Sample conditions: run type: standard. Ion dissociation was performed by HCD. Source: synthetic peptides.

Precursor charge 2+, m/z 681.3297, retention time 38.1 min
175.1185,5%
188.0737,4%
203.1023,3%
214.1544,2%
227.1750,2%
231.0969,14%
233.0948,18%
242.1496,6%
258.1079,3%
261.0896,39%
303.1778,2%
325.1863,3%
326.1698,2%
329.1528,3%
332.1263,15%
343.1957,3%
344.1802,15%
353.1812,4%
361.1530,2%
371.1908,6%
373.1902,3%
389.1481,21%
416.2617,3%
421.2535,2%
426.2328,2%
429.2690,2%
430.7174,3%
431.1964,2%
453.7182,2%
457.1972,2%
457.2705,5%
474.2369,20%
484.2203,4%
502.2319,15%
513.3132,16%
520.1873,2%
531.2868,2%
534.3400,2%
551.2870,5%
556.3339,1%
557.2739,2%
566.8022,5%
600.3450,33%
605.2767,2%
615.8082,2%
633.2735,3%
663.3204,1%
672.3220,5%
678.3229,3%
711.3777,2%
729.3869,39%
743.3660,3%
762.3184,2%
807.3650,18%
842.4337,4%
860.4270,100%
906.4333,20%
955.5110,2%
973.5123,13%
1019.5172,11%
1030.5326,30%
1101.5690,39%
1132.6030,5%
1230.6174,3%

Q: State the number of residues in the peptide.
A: Peptide length = 12 residues.

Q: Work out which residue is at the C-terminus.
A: The residue is arginine (R).

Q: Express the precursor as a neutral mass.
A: 1360.645 Da, i.e. (m/z − 1.00728) × 2.

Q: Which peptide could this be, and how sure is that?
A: MEAGIMESPLQR
Reliability: confident, 99%

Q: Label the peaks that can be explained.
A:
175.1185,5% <y1>
188.0737,4% <none>
203.1023,3% <none>
214.1544,2% <internal LQ-CO>
227.1750,2% <none>
231.0969,14% <none>
233.0948,18% <a2>
242.1496,6% <internal LQ>
258.1079,3% <internal EAG>
261.0896,39% <b2>
303.1778,2% <y2>
325.1863,3% <none>
326.1698,2% <none>
329.1528,3% <none>
332.1263,15% <b3>
343.1957,3% <none>
344.1802,15% <none>
353.1812,4% <none>
361.1530,2% <a4>
371.1908,6% <internal EAGI>
373.1902,3% <internal AGIM>
389.1481,21% <b4>
416.2617,3% <y3>
421.2535,2% <none>
426.2328,2% <internal SPLQ>
429.2690,2% <none>
430.7174,3% <y7 2+>
431.1964,2% <internal GIME>
453.7182,2% <none>
457.1972,2% <none>
457.2705,5% <none>
474.2369,20% <a5>
484.2203,4% <b5-H2O>
502.2319,15% <b5>
513.3132,16% <y4>
520.1873,2% <none>
531.2868,2% <none>
534.3400,2% <none>
551.2870,5% <y10 2+>
556.3339,1% <none>
557.2739,2% <none>
566.8022,5% <none>
600.3450,33% <y5>
605.2767,2% <a6>
615.8082,2% <y11 2+>
633.2735,3% <b6>
663.3204,1% <none>
672.3220,5% <precursor-H2O 2+>
678.3229,3% <none>
711.3777,2% <y6-H2O>
729.3869,39% <y6>
743.3660,3% <none>
762.3184,2% <b7>
807.3650,18% <none>
842.4337,4% <none>
860.4270,100% <y7>
906.4333,20% <none>
955.5110,2% <none>
973.5123,13% <y8>
1019.5172,11% <none>
1030.5326,30% <y9>
1101.5690,39% <y10>
1132.6030,5% <none>
1230.6174,3% <y11>

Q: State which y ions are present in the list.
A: y1, y2, y3, y4, y5, y6, y7, y8, y9, y10 and y11.

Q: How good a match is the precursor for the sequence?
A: Error -2.2 ppm vs. calculated m/z 681.3312.

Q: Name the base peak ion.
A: You are looking at y7 at m/z 860.4270, which corresponds to the last 7 residues (MESPLQR), charge 1+.